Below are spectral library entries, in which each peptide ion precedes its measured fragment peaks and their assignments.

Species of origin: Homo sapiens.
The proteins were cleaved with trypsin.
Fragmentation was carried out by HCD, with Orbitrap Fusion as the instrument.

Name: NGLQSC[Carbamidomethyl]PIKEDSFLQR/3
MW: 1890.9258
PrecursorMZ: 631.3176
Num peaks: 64
120.0803 56 imm(F)
129.1018 60
133.0425 17 imm(C(cam))
136.0755 26
143.1174 17
144.0766 22 a2
148.6007 33
166.5688 18
169.1334 20
171.1121 26
172.0712 64 b2
173.1285 23
175.1189 76 y1
178.2389 91
183.1484 45
185.0706 52
187.1075 23
210.0249 26
211.1443 19
235.1436 17
239.3544 18
240.1343 47
242.4344 16
248.1037 18
256.1442 36
257.1471 45
258.1086 19
284.1393 85
285.1418 100
285.1576 20 b3
289.2063 19
291.6930 19
294.1488 20
300.1553 18
326.1702 20
358.1180 25
363.6995 18
408.2865 17
416.2621 22 y3
486.0810 18
572.8176 32
590.6243 17
616.8370 30 y10++
617.3365 34 y10++ isotope
622.8136 21
650.3615 38 y5
658.3549 21
688.8524 19
696.8520 32 y11++
697.3536 37 y11++ isotope
740.3674 31 y12++
765.3830 37 y6
795.8861 53 y13-NH3++
804.3923 26 y13++
804.8946 33 y13++ isotope
860.9380 25 y14++
894.4338 88 y7
912.5076 20
972.5228 20
1014.4507 24
1022.5266 66 y8
1232.6635 53 y10
1264.3972 20
1296.0155 19
Certainty: 99%